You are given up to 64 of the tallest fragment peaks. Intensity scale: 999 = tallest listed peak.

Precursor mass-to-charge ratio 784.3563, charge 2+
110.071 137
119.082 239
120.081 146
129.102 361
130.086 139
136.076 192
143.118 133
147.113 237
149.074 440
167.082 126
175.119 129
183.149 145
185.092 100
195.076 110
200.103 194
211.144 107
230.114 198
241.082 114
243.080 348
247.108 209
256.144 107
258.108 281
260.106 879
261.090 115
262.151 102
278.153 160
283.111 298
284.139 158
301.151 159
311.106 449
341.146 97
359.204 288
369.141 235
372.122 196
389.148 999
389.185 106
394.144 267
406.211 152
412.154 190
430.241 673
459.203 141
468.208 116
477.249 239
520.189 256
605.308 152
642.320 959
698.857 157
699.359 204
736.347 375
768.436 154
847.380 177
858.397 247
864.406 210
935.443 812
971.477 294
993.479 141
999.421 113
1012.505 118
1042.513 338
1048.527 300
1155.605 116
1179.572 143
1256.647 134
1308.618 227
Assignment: MQEMIAQMQAQMK [0.99]
Modified residues: none | Formula: C63H110N18O20S4 | Mass error: -2.9 ppm | Intensity explained: 42% | Protein match: Zgc:63587 (zgc:63587, A0A8P4GD40) | Precursor neutral mass: 1566.698 Da | Order taken from the database: M1-Q2
Annotated peaks:
* 129.102 = y1-H2O+
* 130.086 = y1-NH3+
* 147.113 = y1+
* 243.080 = b2-NH3+
* 260.106 = b2+
* 278.153 = y2+
* 372.122 = b3-NH3+
* 389.148 = b3+
* 389.185 = y3-NH3+
* 406.211 = y3+
* 459.203 = internal-AQMQ
* 477.249 = y4+
* 520.189 = b4+
* 605.308 = y5+
* 736.347 = y6+
* 847.380 = y7-NH3+
* 864.406 = y7+
* 935.443 = y8+
* 1048.527 = y9+
* 1179.572 = y10+
* 1308.618 = y11+

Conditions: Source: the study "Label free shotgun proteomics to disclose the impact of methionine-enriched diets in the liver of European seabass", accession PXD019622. Sample source (organism): Dicentrarchus labrax. Sample conditions: material: liver; time: 85 days of feeding. Proteins were digested with trypsin. Data acquired on Q Exactive.